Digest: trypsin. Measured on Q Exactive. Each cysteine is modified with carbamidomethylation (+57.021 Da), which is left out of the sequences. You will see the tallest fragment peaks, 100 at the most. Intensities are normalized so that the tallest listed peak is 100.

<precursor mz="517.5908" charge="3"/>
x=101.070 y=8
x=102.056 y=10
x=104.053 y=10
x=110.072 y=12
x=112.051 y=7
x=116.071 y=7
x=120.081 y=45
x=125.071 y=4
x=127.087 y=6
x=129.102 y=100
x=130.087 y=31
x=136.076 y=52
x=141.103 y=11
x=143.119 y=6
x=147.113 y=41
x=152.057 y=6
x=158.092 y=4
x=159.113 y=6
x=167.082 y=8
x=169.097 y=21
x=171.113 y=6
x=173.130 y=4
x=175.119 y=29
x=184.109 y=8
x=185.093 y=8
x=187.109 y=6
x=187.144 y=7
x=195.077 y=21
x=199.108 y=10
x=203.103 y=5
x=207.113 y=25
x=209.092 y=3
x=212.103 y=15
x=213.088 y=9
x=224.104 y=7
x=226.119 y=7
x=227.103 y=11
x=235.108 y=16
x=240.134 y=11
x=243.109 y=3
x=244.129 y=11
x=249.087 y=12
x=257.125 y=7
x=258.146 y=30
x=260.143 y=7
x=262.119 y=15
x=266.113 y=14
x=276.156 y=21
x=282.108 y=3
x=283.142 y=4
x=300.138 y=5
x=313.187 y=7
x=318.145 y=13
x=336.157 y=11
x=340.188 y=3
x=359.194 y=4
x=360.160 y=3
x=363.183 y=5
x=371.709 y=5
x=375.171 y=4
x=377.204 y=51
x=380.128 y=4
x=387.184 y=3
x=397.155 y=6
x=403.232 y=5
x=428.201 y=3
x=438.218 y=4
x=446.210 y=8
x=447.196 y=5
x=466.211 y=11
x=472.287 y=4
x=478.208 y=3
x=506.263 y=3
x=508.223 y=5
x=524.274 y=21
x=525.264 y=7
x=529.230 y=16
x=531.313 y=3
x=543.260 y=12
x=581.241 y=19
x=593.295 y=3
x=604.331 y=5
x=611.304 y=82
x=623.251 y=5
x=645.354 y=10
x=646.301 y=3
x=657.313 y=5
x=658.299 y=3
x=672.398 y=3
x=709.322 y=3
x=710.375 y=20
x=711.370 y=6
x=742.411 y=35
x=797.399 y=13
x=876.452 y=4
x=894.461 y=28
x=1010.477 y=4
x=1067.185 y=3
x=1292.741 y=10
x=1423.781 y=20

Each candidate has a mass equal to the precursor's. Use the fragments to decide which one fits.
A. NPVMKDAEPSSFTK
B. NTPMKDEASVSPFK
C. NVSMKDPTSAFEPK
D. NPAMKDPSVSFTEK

D (NPAMKDPSVSFTEK).

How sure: firm, 99%
Matched peaks:
E immonium	102.056
M immonium	104.053
F immonium	120.081
y1-H2O	129.102
y1-NH3	130.087
y1	147.113
a2	184.109
b2-NH3	195.077
b2	212.103
y2-H2O	258.146
b3-NH3	266.113
y2	276.156
b3	283.142
internal-PAM	300.138
internal-SFT-H2O	318.145
internal-SFT	336.157
y3-H2O	359.194
internal-MKD	375.171
y3	377.204
b4-NH3	397.155
internal-AMKD	446.210
y4-H2O	506.263
y4	524.274
internal-PAMKD	543.260
y5-H2O	593.295
y5	611.304
b6	657.313
y6	710.375
y7	797.399
y8-H2O	876.452
y8	894.461
b10-NH3	1010.477